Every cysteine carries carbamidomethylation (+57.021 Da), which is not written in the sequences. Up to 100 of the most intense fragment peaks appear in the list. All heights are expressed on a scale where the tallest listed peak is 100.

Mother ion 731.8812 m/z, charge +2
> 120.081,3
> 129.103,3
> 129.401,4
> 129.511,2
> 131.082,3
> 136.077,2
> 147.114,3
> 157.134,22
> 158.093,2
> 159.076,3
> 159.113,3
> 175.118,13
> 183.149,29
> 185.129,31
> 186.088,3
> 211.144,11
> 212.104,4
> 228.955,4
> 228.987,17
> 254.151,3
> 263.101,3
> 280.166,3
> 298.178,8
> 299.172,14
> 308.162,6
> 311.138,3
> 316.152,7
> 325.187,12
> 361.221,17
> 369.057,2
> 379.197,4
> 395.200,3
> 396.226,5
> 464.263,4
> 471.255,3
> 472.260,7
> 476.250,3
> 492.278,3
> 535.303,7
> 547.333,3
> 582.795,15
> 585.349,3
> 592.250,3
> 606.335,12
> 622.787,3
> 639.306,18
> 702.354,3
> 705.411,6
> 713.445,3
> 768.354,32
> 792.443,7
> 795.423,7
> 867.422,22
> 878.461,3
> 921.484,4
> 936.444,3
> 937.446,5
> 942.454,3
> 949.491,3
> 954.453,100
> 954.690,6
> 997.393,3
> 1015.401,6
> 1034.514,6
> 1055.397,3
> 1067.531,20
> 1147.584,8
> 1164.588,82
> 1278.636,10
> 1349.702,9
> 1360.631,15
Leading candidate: IANPISVEYDSVR (prob. 99%)
Modified residues: none
Monoisotopic mass: 1461.7464 Da
Precursor error: +1.0 ppm
Intensity explained: 70%
Observed mass: 1461.748 Da
Specificity: one end was not made by the enzyme
Order not shown by the fragments: I1-A2, S11-V12
What each peak is: 136.08 [immonium Y] | 157.13 [a2] | 158.09 [y1-NH3] | 175.12 [y1] | 183.15 [int PI-CO] | 185.13 [b2] | 186.09 [int AN] | 211.14 [int PI] | 212.10 [int NP] | 280.17 [int PIS-H2O] | 298.18 [int PIS] | 299.17 [b3] | 316.15 [int SVE] | 325.19 [int NPI] | 361.22 [y3] | 379.20 [b4-NH3] | 396.23 [b4] | 476.25 [y4] | 492.28 [b5-NH3] | 582.80 [y10++] | 639.31 [y5] | 768.35 [y6] | 867.42 [y7] | 936.44 [y8-H2O] | 954.45 [y8] | 1067.53 [y9] | 1164.59 [y10] | 1278.64 [y11]

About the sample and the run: Recorded for this sample: organism: Metallosphaera javensis and Candidatus Micrarchaeota ARM-1; material: whole cells; treatment: co-culture with symbiont ARM-1. Peptides were produced with trypsin as the protease. Measured on Orbitrap Exploris 480 (HCD).